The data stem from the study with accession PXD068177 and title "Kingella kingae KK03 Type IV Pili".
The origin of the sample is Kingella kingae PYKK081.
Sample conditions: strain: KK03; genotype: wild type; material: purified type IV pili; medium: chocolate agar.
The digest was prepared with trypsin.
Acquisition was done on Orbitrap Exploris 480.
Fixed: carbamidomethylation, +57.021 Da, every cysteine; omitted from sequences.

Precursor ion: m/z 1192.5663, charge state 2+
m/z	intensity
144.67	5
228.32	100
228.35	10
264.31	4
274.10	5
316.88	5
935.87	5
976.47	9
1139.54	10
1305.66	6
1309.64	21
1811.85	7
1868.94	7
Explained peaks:
976.47	y10
1139.54	y11 +Y
1309.64	y13 +GI
1811.85	y17
274.10	b3 +TGD
Putative IDs:
1. TGDEIGPYELGIYGTDASEIAGR 0.60
2. another sequence or form 0.40
Neutral mass: 2383.118 Da